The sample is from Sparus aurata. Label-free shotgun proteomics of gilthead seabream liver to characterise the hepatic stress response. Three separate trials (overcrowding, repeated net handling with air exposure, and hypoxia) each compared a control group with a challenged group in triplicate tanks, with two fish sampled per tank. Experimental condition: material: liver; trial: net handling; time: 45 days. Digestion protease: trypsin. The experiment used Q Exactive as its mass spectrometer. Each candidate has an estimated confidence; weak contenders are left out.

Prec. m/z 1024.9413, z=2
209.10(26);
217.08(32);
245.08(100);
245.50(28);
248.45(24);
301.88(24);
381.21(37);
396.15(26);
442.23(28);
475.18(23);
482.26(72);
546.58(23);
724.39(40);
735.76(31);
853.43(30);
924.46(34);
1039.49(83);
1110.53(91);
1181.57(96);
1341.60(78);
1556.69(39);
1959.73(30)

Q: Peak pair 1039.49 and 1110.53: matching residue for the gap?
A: Observed 71.04, residue mass 71.04, matched to alanine (A).

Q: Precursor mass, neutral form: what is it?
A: The value is 2047.868 Da, the product of (m/z − 1.00728) and 2.

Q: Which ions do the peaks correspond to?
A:
- y3 +AYK, 381.21
- y4 +T, 482.26
- y6 +IE, 724.39
- y7 +E, 853.43
- y8 +A, 924.46
- y9 +D, 1039.49
- y10 +A, 1110.53
- y11 +A, 1181.57
- y12 +C(cam), 1341.60
- y14 +NT, 1556.69
- b2 +DE, 245.08
- b4-H2O, 475.18
- a2, 217.08

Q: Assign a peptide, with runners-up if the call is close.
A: DEFTNTC(cam)AADAEIETAYK
Assignment confidence: 99%

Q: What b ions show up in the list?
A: b2.